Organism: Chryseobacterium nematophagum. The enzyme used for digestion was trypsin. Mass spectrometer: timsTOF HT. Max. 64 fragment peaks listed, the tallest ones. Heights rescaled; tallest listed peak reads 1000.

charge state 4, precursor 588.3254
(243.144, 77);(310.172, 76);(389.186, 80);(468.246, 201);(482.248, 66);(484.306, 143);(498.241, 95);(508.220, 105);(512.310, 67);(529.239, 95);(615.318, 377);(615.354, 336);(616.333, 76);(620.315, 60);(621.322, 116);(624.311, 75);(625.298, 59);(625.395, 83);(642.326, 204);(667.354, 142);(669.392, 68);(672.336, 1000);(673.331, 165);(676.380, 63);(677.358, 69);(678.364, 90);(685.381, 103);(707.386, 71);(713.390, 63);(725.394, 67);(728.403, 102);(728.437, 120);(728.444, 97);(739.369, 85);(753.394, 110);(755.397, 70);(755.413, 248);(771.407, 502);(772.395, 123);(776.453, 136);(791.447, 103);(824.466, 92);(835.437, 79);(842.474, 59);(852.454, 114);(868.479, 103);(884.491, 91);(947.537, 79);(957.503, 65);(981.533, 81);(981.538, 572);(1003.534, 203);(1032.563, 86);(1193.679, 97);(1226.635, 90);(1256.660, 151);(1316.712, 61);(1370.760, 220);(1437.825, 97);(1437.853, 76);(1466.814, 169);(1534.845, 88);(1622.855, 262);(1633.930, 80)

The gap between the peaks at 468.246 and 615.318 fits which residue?
Here the gap is 147.072, a match for phenylalanine (F) with its residue mass of 147.068.

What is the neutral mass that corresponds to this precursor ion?
Mass (neutral) 2349.272 Da, computed as (m/z − 1.00728) × 4.

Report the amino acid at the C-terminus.
K, lysine.

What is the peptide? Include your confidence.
{"MKELILNDGNKIPLVGFGTYK": 0.99}

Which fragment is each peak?
- int. NK, 243.144
- y2, 310.172
- b3, 389.186
- y4, 468.246
- y5, 615.318
- b5, 615.354
- b11-NH3^2, 620.315
- y6, 672.336
- b12-H2O^2, 676.380
- b12^2, 685.381
- b13-NH3^2, 725.394
- b6, 728.437
- y7-H2O, 753.394
- y7, 771.407
- b7-H2O, 824.466
- b7, 842.474
- b16^2, 868.479
- y8, 884.491
- b8, 957.503
- y9, 981.538
- b11, 1256.660
- b13, 1466.814
- y15, 1622.855

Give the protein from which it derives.
Aldo/keto reductase (D1632_09640, A0A3M7LCY4), residues 1 to 21; it is shared, with other genes numbering 1.

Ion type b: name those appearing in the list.
b3, b5, b6, b7, b8, b11, b12, b13 and b16.

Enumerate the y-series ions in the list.
y2, y4, y5, y6, y7, y8, y9 and y15.